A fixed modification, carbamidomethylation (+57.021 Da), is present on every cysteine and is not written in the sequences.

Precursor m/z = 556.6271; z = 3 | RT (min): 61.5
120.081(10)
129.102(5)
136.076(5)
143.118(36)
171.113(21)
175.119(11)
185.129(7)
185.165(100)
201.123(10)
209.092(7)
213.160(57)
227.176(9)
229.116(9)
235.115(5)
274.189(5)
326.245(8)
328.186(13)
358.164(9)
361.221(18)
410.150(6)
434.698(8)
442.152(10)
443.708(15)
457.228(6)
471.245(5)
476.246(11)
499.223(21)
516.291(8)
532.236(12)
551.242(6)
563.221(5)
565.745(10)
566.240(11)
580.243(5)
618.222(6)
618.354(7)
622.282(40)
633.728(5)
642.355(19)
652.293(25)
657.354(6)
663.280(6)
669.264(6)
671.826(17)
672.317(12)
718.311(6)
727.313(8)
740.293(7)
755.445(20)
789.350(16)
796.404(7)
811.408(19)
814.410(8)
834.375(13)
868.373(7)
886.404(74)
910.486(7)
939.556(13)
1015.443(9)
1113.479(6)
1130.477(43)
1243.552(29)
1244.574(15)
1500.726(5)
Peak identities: 129.10: y1-18; 185.17: a2; 201.12: y2-17; 213.16: b2; 227.18: internal-LL; 229.12: internal-ID; 326.25: b3; 328.19: internal-VID; 358.16: internal-IDE; 434.70: y7-18(2+); 443.71: y7(2+); 457.23: internal-VIDE; 499.22: y8-18(2+); 551.24: y4; 565.75: y9(2+); 622.28: y10(2+); 652.29: y5; 669.26: internal-PHTDW[Dioxidation]; 671.83: y11(2+); 789.35: y6; 886.40: y7; 1015.44: y8; 1130.48: y9; 1243.55: y10
First choice: VLLVIDEPHTDW[Dioxidation]AK
Estimated confidence: 0.85
Next best: anything else (0.15)
Chemical formula: C76H118N18O24
Mass error: +1.7 ppm
Explained intensity: 58%
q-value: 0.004
From protein: Synapsin-1 (Syn1, P09951)
Location: 115-128
Species: Rattus norvegicus
Precursor neutral mass: 1666.859 Da

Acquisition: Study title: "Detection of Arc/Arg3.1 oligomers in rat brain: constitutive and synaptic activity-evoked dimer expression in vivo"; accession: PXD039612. The sample derives from Rattus norvegicus. Digestion enzyme: trypsin. Mass spectrometer Orbitrap Exploris 480, fragmentation HCD.